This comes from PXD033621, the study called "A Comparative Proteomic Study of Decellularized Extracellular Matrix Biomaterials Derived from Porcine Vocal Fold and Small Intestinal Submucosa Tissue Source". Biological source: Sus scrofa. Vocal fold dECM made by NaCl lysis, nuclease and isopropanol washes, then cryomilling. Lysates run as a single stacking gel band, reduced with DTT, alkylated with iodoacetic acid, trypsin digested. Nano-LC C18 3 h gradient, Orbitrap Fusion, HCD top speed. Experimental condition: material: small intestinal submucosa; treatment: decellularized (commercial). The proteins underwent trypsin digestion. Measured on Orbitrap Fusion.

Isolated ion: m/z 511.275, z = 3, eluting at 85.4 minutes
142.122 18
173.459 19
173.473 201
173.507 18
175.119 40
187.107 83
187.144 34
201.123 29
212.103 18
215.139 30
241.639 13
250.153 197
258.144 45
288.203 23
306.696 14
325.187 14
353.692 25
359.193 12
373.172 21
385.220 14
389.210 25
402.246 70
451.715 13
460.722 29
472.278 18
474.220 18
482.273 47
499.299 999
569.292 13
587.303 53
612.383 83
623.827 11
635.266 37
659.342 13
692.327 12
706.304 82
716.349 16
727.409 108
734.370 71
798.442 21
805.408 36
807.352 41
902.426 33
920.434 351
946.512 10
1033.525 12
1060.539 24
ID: LTAK[+58.0055]DFADIPNLR
Certainty: fair, 75%
Measured neutral mass: 1530.803 Da
Peaks accounted for: {"175.12": "y1", "187.14": "a2", "212.10": "PN internal", "215.14": "b2", "241.64": "y4-NH3 2+", "250.15": "y4 2+", "258.14": "AK[+58.0055] internal", "288.20": "y2", "306.70": "y5 2+", "325.19": "IPN internal", "359.19": "TAK[+58.0055] internal", "373.17": "AK[+58.0055]D internal", "385.22": "y3-NH3", "402.25": "y3", "451.72": "b8-H2O 2+", "460.72": "b8 2+", "472.28": "b4", "474.22": "TAK[+58.0055]D internal", "482.27": "y4-NH3", "499.30": "y4", "569.29": "b5-H2O", "587.30": "b5", "612.38": "y5", "623.83": "y10 2+", "659.34": "y11 2+", "727.41": "y6", "734.37": "b6", "798.44": "y7", "805.41": "b7", "902.43": "b8-H2O", "920.43": "b8", "1033.53": "b9", "1060.54": "y9"}